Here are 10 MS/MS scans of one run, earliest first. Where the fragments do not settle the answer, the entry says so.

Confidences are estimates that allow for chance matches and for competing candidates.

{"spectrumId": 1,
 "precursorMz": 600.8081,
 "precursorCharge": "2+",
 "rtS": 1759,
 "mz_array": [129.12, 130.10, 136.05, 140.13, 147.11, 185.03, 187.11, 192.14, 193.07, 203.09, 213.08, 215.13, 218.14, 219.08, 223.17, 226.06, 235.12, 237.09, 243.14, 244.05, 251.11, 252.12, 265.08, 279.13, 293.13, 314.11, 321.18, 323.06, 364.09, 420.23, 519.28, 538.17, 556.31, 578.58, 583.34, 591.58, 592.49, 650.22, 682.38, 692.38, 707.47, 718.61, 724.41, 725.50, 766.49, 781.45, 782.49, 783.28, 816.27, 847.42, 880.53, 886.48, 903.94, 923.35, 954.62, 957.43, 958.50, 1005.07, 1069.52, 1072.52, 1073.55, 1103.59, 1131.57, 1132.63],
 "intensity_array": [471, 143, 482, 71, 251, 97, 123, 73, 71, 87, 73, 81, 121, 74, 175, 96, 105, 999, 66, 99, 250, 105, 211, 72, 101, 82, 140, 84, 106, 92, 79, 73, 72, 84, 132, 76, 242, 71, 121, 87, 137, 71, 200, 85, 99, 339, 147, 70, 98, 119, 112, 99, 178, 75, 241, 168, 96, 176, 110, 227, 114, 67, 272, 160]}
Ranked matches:
1) KDAGFYVVCAK, secure
PTMs: none
Precursor mass error: +0.6 ppm
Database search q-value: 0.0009
Order taken from the database: G4-F5, Y6-V7
Labelled peaks: 147.11 -> y1, 218.14 -> y2, 321.18 -> y3, 420.23 -> y4, 682.38 -> y6, 886.48 -> y8, 957.43 -> y9, 1072.52 -> y10, 244.05 -> b2, 781.45 -> b7, 880.53 -> b8, 129.12 -> y1-H2O, 226.06 -> b2-H2O, 136.05 -> immonium Y, 782.49 -> b7 iso1, 958.50 -> y9 iso1, 1073.55 -> y10 iso1

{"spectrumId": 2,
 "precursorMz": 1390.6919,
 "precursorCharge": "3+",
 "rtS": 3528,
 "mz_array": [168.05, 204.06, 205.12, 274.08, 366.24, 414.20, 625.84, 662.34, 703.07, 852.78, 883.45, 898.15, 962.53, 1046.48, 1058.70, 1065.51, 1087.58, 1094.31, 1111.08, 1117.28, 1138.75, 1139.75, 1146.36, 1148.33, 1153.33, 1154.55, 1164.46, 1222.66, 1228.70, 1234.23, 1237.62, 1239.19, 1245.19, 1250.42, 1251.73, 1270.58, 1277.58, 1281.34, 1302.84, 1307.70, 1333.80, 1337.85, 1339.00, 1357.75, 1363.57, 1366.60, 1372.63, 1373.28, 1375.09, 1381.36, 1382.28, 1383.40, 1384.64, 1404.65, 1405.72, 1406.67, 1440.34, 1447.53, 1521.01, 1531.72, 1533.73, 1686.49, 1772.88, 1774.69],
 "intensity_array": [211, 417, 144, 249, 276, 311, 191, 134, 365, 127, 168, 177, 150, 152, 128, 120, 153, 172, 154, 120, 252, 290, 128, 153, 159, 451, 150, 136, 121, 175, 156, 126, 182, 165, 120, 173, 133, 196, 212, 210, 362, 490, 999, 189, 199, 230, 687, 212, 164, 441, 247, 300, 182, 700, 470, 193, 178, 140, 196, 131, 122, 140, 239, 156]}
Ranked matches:
1) LQAVHLEGEKEIAIYQDDLEGDAQ[+0.9840]VPGPPTGVHASEISR, outside chance
2) LQAVHLEGEKEIAIYQDDLEGDAQVPGPPTGVHASEISR at M+1, outside chance
3) LQAVHLEGEKEIAIYQ[+0.9840]DDLEGDAQVPGPPTGVHASEISR, outside chance
Labelled peaks (top candidate): 1250.42 -> y12, 625.84 -> y12++, 1307.70 -> y13, 1404.65 -> y14, 703.07 -> y14++, 852.78 -> y17++, 1117.28 -> y22++, 1533.73 -> y29++, 1065.51 -> y30+++, 1531.72 -> b14, 1148.33 -> b20++, 1234.23 -> b22++, 1333.80 -> b24++, 1383.40 -> b25++, 1686.49 -> b32++, 1087.58 -> b10-H2O, 662.34 -> y6 or b6, 1405.72 -> y14 iso1

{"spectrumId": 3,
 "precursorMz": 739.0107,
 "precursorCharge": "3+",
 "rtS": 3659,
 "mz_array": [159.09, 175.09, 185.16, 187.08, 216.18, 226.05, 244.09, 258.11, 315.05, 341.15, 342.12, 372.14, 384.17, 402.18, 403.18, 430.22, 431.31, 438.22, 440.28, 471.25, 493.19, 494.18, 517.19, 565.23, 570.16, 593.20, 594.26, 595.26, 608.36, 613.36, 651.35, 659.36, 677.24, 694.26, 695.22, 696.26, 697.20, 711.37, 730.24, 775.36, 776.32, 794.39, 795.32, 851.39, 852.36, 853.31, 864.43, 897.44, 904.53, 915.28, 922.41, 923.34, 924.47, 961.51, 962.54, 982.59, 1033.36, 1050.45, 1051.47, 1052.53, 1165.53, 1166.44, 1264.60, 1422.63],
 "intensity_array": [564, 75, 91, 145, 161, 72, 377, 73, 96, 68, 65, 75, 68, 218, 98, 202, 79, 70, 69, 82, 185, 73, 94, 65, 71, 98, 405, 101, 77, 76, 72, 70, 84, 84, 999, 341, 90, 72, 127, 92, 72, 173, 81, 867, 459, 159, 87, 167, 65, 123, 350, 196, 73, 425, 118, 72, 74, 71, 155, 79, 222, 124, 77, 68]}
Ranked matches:
1) DAGWYTVSAVNEAGVTTCNTR, secure
PTMs: none
Precursor mass error: +4.1 ppm
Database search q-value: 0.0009
Order taken from the database: D1-A2, S8-A9, C18-T20
Labelled peaks: 175.09 -> y1, 493.19 -> y4, 594.26 -> y5, 695.22 -> y6, 794.39 -> y7, 851.39 -> y8, 922.41 -> y9, 1051.47 -> y10, 1165.53 -> y11, 1264.60 -> y12, 1422.63 -> y14, 187.08 -> b2, 244.09 -> b3, 430.22 -> b4, 593.20 -> b5, 694.26 -> b6, 711.37 -> b14++, 258.11 -> y2-H2O, 372.14 -> y3-H2O, 659.36 -> y13-H2O++, 226.05 -> b3-H2O, 775.36 -> b7-H2O, 961.51 -> b19-H2O++, 216.18 -> a3, 402.18 -> a4, 565.23 -> a5, 677.24 -> y6-H2O or b6-NH3, 159.09 -> immonium W, 431.31 -> b4 iso1, 494.18 -> y4 iso1, 595.26 -> y5 iso1, 696.26 -> y6 iso1, 795.32 -> y7 iso1, 852.36 -> y8 iso1, 923.34 -> y9 iso1, 1052.53 -> y10 iso1, 1166.44 -> y11 iso1

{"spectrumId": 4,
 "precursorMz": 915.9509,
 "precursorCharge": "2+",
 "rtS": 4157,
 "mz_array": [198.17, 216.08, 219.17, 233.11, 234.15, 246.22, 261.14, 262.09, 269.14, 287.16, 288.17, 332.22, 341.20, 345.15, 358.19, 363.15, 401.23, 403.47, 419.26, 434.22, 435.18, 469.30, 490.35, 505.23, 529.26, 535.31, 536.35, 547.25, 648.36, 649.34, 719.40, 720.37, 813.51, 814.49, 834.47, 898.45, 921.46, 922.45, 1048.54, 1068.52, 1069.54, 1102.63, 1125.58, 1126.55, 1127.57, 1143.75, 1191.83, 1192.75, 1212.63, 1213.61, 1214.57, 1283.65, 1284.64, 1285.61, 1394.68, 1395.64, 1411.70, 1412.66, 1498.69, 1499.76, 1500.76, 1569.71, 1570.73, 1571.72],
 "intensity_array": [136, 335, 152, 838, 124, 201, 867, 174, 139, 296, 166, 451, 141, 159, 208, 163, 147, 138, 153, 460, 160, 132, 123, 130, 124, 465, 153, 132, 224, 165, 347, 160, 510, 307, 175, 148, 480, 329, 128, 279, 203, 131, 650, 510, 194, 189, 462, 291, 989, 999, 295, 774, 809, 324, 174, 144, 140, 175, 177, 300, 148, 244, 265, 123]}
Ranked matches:
1) IFASQASGFSDALTGMVK at M+1, outside chance
2) IFASQ[+0.9840]ASGFSDALTGMVK, outside chance
A deamidated peptide is hard to tell from a heavier isotope of the unmodified one.
Labelled peaks (top candidate): 246.22 -> y2, 434.22 -> y4, 535.31 -> y5, 648.36 -> y6, 719.40 -> y7, 834.47 -> y8, 921.46 -> y9, 1068.52 -> y10, 1125.58 -> y11, 1212.63 -> y12, 1283.65 -> y13, 1411.70 -> y14, 1498.69 -> y15, 1569.71 -> y16, 261.14 -> b2, 332.22 -> b3, 419.26 -> b4, 547.25 -> b5, 1394.68 -> y14-NH3, 401.23 -> b4-H2O, 529.26 -> b5-H2O, 233.11 -> a2, 435.18 -> y4 iso1, 536.35 -> y5 iso1, 720.37 -> y7 iso1, 922.45 -> y9 iso1, 1069.54 -> y10 iso1, 1126.55 -> y11 iso1, 1395.64 -> y14-NH3 iso1, 1570.73 -> y16 iso1

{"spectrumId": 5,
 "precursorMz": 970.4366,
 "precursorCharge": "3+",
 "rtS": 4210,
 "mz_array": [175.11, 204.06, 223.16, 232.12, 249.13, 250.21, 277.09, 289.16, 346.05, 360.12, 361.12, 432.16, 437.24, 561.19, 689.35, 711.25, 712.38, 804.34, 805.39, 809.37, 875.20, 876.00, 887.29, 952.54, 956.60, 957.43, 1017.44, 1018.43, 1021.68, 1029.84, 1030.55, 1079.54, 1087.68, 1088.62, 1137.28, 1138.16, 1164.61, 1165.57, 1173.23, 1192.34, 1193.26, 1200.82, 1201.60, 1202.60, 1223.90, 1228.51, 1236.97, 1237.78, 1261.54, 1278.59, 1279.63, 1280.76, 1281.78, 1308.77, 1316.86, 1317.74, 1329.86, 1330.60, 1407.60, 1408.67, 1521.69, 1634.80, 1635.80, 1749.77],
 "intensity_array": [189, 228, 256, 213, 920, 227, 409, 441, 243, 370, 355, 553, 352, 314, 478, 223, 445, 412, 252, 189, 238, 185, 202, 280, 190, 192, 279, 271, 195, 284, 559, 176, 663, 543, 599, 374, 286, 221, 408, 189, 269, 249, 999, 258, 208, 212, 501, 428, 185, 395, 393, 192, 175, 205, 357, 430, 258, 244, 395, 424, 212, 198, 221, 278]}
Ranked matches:
1) YLC[+57.0215]AGAVDFYNNLEN[+0.9840]FNVDKEAGER, outside chance
2) YLC[+57.0215]AGAVDFYNNLENFN[+0.9840]VDKEAGER, outside chance
3) YLC[+57.0215]AGAVDFYN[+0.9840]NLENFNVDKEAGER, outside chance
4) YLC[+57.0215]AGAVDFYNN[+0.9840]LENFNVDKEAGER, outside chance
The fragments leave the site open.
Labelled peaks (top candidate): 175.11 -> y1, 361.12 -> y3, 432.16 -> y4, 561.19 -> y5, 689.35 -> y6, 804.34 -> y7, 1017.44 -> y9, 1164.61 -> y10, 1408.67 -> y12, 1521.69 -> y13, 1635.80 -> y14, 1749.77 -> y15, 875.20 -> y15++, 957.43 -> y16++, 1030.55 -> y17++, 1087.68 -> y18++, 1137.28 -> y19++, 1173.23 -> y20++, 1201.60 -> y21++, 1236.97 -> y22++, 1316.86 -> y23++, 277.09 -> b2, 437.24 -> b3, 1261.54 -> y11-H2O, 809.37 -> y14-H2O++, 1021.68 -> y17-H2O++, 249.13 -> a2, 1228.51 -> y22-NH3++ or y22-H2O++, 805.39 -> y7 iso1, 1165.57 -> y10 iso1

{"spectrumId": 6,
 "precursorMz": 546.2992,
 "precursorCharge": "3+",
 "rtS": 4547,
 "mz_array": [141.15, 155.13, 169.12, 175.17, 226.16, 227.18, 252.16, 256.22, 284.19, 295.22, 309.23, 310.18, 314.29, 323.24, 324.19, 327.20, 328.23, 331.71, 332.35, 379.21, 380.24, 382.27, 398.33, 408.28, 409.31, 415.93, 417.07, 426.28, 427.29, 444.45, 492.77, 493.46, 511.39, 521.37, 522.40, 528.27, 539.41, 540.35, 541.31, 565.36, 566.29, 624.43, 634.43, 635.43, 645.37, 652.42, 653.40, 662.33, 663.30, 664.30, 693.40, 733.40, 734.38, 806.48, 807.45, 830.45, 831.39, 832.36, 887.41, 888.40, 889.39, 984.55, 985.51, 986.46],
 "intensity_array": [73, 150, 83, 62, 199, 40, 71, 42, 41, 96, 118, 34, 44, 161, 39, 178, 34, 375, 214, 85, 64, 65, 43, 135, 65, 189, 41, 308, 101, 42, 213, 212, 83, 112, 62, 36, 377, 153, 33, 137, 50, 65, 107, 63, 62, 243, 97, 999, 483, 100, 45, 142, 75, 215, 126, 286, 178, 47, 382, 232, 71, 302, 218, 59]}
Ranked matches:
1) PQTVILPGPAPWGFR at M+1, uncertain
2) PQ[+0.9840]TVILPGPAPWGFR, outside chance
Labelled peaks (top candidate): 175.17 -> y1, 379.21 -> y3, 565.36 -> y4, 662.33 -> y5, 331.71 -> y5++, 733.40 -> y6, 830.45 -> y7, 415.93 -> y7++, 887.41 -> y8, 444.45 -> y8++, 984.55 -> y9, 492.77 -> y9++, 226.16 -> b2, 327.20 -> b3, 426.28 -> b4, 539.41 -> b5, 652.42 -> b6, 806.48 -> b8, 645.37 -> y5-NH3, 309.23 -> b3-H2O, 408.28 -> b4-H2O, 521.37 -> b5-H2O, 634.43 -> b6-H2O, 511.39 -> a5, 624.43 -> a6, 427.29 -> b4 iso1, 540.35 -> b5 iso1, 566.29 -> y4 iso1, 653.40 -> b6 iso1, 663.30 -> y5 iso1, 734.38 -> y6 iso1, 807.45 -> b8 iso1, 831.39 -> y7 iso1, 888.40 -> y8 iso1, 985.51 -> y9 iso1

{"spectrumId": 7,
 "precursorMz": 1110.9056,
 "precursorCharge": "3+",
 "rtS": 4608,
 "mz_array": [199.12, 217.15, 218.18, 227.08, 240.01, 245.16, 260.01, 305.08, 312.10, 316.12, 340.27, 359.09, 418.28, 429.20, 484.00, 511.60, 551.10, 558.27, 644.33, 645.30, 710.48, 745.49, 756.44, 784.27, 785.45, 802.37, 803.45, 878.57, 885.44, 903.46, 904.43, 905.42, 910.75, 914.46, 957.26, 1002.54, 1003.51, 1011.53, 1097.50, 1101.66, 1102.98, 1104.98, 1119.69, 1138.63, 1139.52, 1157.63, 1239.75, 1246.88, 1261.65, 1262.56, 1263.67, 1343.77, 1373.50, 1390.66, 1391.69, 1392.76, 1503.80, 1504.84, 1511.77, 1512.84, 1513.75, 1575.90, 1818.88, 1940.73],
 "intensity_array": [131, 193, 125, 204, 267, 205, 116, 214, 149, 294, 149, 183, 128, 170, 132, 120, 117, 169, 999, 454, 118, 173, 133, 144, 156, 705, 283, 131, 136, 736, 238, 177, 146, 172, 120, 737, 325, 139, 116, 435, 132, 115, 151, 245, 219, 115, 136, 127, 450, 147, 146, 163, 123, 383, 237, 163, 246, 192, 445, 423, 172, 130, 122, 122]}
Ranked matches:
1) IIEKPEPMTVTTGNPFALEC[+57.0215]VVTGTPELSAK at M+1, favoured
2) IIEKPEPMTVTTGN[+0.9840]PFALEC[+57.0215]VVTGTPELSAK, outside chance
A deamidated peptide is hard to tell from a heavier isotope of the unmodified one.
Labelled peaks (top candidate): 218.18 -> y2, 305.08 -> y3, 418.28 -> y4, 644.33 -> y6, 745.49 -> y7, 802.37 -> y8, 903.46 -> y9, 1002.54 -> y10, 1101.66 -> y11, 1261.65 -> y12, 1390.66 -> y13, 1503.80 -> y14, 1818.88 -> y17, 227.08 -> b2, 710.48 -> b6, 1138.63 -> b10, 1239.75 -> b11, 1511.77 -> b14, 756.44 -> b14++, 878.57 -> b16++, 914.46 -> b17++, 1343.77 -> b25++, 785.45 -> y8-NH3, 885.44 -> y9-H2O, 199.12 -> a2, 1011.53 -> a9, 645.30 -> y6 iso1, 803.45 -> y8 iso1, 904.43 -> y9 iso1, 1003.51 -> y10 iso1, 1139.52 -> b10 iso1, 1262.56 -> y12 iso1, 1391.69 -> y13 iso1, 1504.84 -> y14 iso1, 1512.84 -> b14 iso1

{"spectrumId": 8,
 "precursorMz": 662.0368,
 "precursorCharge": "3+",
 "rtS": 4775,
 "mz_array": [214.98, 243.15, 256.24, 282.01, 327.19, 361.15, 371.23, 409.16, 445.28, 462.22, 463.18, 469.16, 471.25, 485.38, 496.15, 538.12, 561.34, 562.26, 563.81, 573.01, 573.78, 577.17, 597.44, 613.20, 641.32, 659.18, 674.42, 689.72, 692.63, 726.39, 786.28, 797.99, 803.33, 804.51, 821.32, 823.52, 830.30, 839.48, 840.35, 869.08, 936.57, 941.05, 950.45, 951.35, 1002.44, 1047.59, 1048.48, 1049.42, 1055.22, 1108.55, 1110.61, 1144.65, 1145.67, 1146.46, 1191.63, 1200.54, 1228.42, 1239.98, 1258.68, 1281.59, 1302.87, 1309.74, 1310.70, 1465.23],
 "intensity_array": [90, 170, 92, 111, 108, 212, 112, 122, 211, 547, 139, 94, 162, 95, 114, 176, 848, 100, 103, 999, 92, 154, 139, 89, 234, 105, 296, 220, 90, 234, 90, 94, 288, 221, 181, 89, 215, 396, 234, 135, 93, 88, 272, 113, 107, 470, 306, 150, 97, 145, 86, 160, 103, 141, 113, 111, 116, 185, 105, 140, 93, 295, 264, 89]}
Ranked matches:
1) LKELIELPPFEIVTGER at M+1, favoured
Labelled peaks: 361.15 -> y3, 462.22 -> y4, 561.34 -> y5, 674.42 -> y6, 803.33 -> y7, 950.45 -> y8, 1047.59 -> y9, 1144.65 -> y10, 573.01 -> y10++, 371.23 -> b3, 597.44 -> b5, 726.39 -> b6, 839.48 -> b7, 936.57 -> b8, 1309.74 -> b11, 563.81 -> y10-H2O++, 463.18 -> y4 iso1, 562.26 -> y5 iso1, 840.35 -> b7 iso1, 951.35 -> y8 iso1, 1048.48 -> y9 iso1, 1145.67 -> y10 iso1, 1310.70 -> b11 iso1

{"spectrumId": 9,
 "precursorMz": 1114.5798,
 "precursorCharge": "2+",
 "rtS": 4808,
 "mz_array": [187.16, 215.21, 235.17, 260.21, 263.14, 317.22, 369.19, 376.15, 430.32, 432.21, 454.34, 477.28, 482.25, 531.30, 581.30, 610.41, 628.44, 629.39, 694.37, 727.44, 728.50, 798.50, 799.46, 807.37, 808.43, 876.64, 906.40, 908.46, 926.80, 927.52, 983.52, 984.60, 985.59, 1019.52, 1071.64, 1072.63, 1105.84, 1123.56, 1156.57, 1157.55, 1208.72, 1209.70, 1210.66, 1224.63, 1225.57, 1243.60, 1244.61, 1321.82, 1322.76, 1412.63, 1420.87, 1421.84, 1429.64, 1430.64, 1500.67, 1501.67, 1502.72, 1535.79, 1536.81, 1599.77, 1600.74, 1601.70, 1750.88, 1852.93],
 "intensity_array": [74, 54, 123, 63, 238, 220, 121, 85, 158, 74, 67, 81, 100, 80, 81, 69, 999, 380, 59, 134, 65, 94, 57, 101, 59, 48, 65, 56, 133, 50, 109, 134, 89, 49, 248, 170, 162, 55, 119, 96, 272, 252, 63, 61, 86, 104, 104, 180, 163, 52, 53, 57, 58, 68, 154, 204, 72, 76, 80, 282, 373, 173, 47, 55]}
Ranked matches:
1) MMITSQDVLHSWAVPTLGLK at M+1, favoured
Labelled peaks: 260.21 -> y2, 317.22 -> y3, 430.32 -> y4, 531.30 -> y5, 628.44 -> y6, 727.44 -> y7, 798.50 -> y8, 984.60 -> y9, 1071.64 -> y10, 1208.72 -> y11, 1321.82 -> y12, 1420.87 -> y13, 1535.79 -> y14, 1750.88 -> y16, 926.80 -> y17++, 983.52 -> y18++, 263.14 -> b2, 376.15 -> b3, 477.28 -> b4, 807.37 -> b7, 906.40 -> b8, 1019.52 -> b9, 1156.57 -> b10, 1243.60 -> b11, 1429.64 -> b12, 1500.67 -> b13, 1599.77 -> b14, 610.41 -> y6-H2O, 1225.57 -> b11-H2O, 1412.63 -> b12-NH3, 235.17 -> a2, 629.39 -> y6 iso1, 728.50 -> y7 iso1, 799.46 -> y8 iso1, 808.43 -> b7 iso1, 985.59 -> y9 iso1, 1072.63 -> y10 iso1, 1157.55 -> b10 iso1, 1209.70 -> y11 iso1, 1322.76 -> y12 iso1, 1421.84 -> y13 iso1, 1536.81 -> y14 iso1

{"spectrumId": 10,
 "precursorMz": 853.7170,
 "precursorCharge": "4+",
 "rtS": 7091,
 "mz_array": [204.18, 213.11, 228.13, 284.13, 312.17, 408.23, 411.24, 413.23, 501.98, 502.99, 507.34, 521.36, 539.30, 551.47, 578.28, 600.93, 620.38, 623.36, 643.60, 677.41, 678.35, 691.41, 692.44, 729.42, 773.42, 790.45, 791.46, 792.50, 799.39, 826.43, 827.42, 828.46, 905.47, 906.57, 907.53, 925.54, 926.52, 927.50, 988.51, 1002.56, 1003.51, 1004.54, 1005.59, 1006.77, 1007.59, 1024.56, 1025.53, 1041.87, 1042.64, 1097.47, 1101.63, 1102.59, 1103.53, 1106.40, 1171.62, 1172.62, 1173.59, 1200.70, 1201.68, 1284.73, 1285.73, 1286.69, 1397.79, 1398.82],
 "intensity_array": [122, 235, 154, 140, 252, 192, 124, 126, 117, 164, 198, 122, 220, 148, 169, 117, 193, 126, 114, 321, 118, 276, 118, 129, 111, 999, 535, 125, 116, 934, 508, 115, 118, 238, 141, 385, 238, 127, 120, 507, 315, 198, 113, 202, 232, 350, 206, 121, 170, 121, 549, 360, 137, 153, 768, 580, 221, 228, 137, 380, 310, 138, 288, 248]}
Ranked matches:
1) LPPNVVAVPDVVQAAEDADILIFVVPHQFIGK at M+1, uncertain
2) LPPNVVAVPDVVQ[+0.9840]AAEDADILIFVVPHQFIGK, outside chance
A deamidated peptide is hard to tell from a heavier isotope of the unmodified one.
Labelled peaks (top candidate): 204.18 -> y2, 729.42 -> y6, 826.43 -> y7, 925.54 -> y8, 1024.56 -> y9, 1171.62 -> y10, 1284.73 -> y11, 1397.79 -> y12, 906.57 -> y16++, 1006.77 -> y18++, 1106.40 -> y20++, 521.36 -> b5, 620.38 -> b6, 691.41 -> b7, 790.45 -> b8, 1002.56 -> b10, 1101.63 -> b11, 551.47 -> b11++, 1200.70 -> b12, 773.42 -> b8-NH3, 1007.59 -> b20++ or y9-NH3, 692.44 -> b7 iso1, 791.46 -> b8 iso1, 827.42 -> y7 iso1, 926.52 -> y8 iso1, 1003.51 -> b10 iso1, 1025.53 -> y9 iso1, 1102.59 -> b11 iso1, 1172.62 -> y10 iso1, 1201.68 -> b12 iso1, 1285.73 -> y11 iso1, 1398.82 -> y12 iso1

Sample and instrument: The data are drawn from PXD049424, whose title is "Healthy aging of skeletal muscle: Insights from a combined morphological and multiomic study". Material from Homo sapiens was analysed. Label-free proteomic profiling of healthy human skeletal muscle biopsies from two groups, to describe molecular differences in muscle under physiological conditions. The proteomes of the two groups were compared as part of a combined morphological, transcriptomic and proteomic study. Proteins were proteolysed with trypsin. The instrument was Orbitrap Fusion Lumos, and the fragmentation method was HCD. Fragment m/z values are accurate only to about 0.5.